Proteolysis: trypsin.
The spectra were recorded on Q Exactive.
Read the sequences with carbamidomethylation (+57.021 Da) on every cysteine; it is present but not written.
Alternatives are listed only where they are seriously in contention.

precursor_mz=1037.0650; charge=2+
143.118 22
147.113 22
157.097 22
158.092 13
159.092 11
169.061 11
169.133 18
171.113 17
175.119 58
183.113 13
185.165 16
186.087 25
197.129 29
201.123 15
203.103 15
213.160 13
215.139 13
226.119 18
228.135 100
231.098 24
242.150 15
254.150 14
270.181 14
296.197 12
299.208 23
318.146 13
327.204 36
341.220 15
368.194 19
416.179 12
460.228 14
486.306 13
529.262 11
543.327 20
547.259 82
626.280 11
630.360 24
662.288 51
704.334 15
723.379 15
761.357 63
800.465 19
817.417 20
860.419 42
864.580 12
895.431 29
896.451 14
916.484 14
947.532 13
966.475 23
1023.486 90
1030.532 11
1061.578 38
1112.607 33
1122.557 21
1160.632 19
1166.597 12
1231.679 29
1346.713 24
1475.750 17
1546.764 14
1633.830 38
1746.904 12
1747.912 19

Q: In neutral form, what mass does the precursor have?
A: 2072.115 Da, the result of (m/z minus 1.00728) times 2.

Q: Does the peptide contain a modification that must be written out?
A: Negative.

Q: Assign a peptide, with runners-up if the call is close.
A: GVAVISAEDAVNFGLSGPTLR
How sure: 90%

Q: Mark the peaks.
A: b2 157.097; y1-NH3 158.092; y1 175.119; b3 228.135; int. VAV 270.181; a4 299.208; b4 327.204; y4 486.306; y5 543.327; y6 630.360; y8 800.465; y16 2+ 817.417; y9 947.532; y10 1061.578; y11 1160.632; y12 1231.679; y13 1346.713; y14 1475.750; y16 1633.830; y17 1746.904; y17 iso1 1747.912

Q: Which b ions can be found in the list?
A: b2, b3 and b4.

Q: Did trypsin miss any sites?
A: None present.

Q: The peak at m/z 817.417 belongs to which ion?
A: The annotation at m/z 817.417 is y16 2+, which stands for the last 16 residues (SAEDAVNFGLSGPTLR), charge 2+.

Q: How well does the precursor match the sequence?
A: That is an error of +12.2 ppm, since the calculated m/z is 1037.0524.